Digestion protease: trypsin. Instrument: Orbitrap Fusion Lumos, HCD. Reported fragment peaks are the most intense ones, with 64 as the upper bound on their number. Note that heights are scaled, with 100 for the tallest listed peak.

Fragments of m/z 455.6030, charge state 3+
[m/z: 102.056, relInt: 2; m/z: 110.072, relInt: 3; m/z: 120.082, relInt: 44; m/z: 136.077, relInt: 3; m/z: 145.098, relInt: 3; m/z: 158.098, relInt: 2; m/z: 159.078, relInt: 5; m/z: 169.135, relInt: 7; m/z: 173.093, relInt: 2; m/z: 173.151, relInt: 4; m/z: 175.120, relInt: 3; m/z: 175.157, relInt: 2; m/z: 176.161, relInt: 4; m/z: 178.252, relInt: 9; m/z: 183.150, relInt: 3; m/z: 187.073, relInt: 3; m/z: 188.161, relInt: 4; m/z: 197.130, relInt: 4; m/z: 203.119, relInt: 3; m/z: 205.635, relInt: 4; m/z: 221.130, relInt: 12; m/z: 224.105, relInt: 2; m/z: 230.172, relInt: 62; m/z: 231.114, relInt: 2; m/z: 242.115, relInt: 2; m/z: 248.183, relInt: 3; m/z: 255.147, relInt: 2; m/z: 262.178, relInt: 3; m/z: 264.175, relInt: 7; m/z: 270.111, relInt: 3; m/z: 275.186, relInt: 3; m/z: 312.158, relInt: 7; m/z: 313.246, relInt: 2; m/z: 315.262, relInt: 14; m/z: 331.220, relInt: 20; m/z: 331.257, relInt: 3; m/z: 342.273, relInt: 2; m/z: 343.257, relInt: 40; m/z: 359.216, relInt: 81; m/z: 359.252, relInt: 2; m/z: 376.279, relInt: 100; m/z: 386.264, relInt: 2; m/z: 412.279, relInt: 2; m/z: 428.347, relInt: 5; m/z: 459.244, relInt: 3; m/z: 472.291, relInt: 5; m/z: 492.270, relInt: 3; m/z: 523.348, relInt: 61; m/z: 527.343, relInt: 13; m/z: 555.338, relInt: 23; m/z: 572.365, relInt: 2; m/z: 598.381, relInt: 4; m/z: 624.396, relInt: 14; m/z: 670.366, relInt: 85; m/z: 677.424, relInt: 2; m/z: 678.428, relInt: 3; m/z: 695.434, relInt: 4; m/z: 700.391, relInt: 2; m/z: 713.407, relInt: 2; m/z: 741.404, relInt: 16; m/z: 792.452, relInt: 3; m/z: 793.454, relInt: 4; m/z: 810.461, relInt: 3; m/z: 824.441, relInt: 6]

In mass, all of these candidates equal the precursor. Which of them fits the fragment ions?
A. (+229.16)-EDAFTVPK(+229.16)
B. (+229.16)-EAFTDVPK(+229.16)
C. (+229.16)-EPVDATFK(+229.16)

C, which is (+229.16)-EPVDATFK(+229.16).

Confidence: firm, 99%
Ion assignments: y1 = 376.279 | y2 = 523.348 | y2^2 = 262.178 | y3 = 624.396 | y4 = 695.434 | y5 = 810.461 | b1 = 359.216 | b3 = 555.338 | b4 = 670.366 | b5 = 741.404 | y1-NH3 = 359.252 | y4-H2O = 677.424 | y5-H2O = 792.452 | b6-H2O = 824.441 | a1 = 331.220 | a3 = 527.343 | a5 = 713.407 | int. AT-CO = 145.098 | int. DA-CO = 159.078 | int. PV-CO = 169.135 | int. AT = 173.093 | int. DA = 187.073 | int. PV = 197.130 | int. PVD = 312.158 | E immonium = 102.056 | F immonium = 120.082 | tag ion = 230.172